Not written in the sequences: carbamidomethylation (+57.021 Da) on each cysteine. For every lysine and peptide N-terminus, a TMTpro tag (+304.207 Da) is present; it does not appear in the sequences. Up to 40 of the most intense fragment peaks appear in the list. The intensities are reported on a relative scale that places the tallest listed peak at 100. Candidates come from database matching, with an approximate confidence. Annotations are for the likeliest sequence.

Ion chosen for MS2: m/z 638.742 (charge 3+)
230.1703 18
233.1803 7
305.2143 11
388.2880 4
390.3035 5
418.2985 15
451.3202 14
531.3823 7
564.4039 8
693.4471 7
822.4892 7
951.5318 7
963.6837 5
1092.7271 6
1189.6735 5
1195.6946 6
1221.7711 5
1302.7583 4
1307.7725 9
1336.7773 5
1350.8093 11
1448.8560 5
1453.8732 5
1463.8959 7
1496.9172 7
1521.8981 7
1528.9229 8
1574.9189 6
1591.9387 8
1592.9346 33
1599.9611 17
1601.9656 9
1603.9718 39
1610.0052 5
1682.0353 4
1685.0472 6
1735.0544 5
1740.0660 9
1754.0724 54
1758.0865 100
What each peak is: 451.3202 y1; 564.4039 y2; 693.4471 y3; 822.4892 y4; 951.5318 y5; 1496.9172 y7; 418.2985 b1; 531.3823 b2; 963.6837 b3; 1092.7271 b4; 1221.7711 b5; 1350.8093 b6; 1463.8959 b7; 390.3035 a1; 305.2143 cleaved tag
Peptide matches:
1. LLKEEELK 99%
Modifications: only the fixed ones
Formula: C69[13C]21H155N13[15N]6O24
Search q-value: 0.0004
Protein: Dystrobrevin alpha isoform X1 (DTNA, A0A9F5J4H5)
Protein positions: 557-564
Taxon: Python bivittatus

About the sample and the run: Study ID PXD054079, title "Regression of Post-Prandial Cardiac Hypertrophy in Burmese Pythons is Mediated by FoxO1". The origin of the sample is Python bivittatus. Sample conditions: material: heart ventricle tissue; mixed: pooled feeding timepoints (TMT multiplex). Enzymatic digestion was performed using trypsin. Instrument | Q Exactive HF-X. The peak lists were processed by MaxQuant, which moves fragments of known charge to their 1+ m/z.